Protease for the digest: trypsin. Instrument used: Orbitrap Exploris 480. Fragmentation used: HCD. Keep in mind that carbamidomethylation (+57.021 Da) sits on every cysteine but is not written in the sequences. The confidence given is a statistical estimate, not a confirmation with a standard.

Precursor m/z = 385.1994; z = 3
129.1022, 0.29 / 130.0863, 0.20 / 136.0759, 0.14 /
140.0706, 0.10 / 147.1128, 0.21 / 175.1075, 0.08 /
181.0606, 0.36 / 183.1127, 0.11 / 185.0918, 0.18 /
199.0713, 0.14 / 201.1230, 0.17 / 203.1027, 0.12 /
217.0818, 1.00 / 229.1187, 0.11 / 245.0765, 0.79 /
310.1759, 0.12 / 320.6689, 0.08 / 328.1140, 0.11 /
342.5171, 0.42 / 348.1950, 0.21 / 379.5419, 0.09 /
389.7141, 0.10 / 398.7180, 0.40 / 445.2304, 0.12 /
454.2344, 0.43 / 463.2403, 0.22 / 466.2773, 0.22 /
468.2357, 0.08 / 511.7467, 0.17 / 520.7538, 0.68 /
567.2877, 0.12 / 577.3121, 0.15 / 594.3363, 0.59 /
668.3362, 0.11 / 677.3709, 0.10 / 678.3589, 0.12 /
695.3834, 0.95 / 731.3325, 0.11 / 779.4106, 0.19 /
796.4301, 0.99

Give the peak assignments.
147.11 = y1 +K; 310.18 = y2 +Y; 466.28 = y3 +R; 594.34 = y4 +Q; 695.38 = y5 +T; 348.20 = y5++; 796.43 = y6 +T; 398.72 = y6++; 463.24 = y7++ +E; 520.75 = y8++ +D; 229.12 = b2 +ID; 129.10 = y1-H2O; 130.09 = y1-NH3; 577.31 = y4-NH3; 677.37 = y5-H2O; 678.36 = y5-NH3; 779.41 = y6-NH3; 389.71 = y6-H2O++; 454.23 = y7-H2O++; 511.75 = y8-H2O++; 201.12 = a2; 175.11 = int. TT-CO; 185.09 = int. TT-H2O; 203.10 = int. TT; 217.08 = int. DE-CO; 245.08 = int. DE; 136.08 = imm. Y

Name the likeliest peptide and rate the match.
IDETTQRYK
How sure: 99%

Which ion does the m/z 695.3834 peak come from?
m/z 695.3834 represents y5, namely the last 5 residues (TQRYK), charge 1+.